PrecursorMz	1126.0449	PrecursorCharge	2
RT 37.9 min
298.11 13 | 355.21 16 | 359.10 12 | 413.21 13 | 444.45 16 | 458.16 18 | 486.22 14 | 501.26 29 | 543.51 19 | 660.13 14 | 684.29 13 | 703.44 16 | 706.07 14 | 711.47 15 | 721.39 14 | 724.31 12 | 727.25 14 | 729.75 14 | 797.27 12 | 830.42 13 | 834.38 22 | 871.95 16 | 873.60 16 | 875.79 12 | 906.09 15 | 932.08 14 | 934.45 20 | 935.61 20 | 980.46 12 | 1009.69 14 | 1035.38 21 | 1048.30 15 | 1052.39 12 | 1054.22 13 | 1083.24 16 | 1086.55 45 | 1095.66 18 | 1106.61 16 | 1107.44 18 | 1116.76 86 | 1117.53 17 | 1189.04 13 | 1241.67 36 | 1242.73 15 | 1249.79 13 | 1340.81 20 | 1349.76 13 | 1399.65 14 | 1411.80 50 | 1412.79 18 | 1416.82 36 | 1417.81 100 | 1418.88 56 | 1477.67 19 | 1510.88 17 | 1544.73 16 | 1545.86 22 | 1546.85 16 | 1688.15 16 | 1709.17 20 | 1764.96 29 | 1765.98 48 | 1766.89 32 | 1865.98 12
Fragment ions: 298.11 b3-H2O | 486.22 b5 | 543.51 b6 | 834.38 b8 | 934.45 y8 | 1035.38 y9 | 1106.61 y10 | 1116.76 prec-H2O^2+ | 1417.81 y13 | 1418.88 y13 13C | 1545.86 y14 | 1546.85 y14 13C | 1765.98 y16 | 1766.89 y16 13C
Possible sequences:
#1 MPSAVGYQPTLATEMGALQ[Deamidated]ER (45%)
Precursor neutral mass: 2250.075 Da

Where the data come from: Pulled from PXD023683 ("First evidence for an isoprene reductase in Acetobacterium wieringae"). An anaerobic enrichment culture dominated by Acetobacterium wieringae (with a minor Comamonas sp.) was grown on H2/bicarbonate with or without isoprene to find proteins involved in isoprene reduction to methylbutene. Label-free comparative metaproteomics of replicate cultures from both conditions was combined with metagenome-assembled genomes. Sample details: organism: enrichment culture (Acetobacterium wieringae and Comamonas sp.); material: cells; medium: H2/bicarbonate minimal medium; treatment: no isoprene; time: 10 days. Cleaved with trypsin. The fragmentation method was HCD, and the measurements were made on Orbitrap Fusion Lumos. MS2 resolution: low (0.5 m/z tolerance).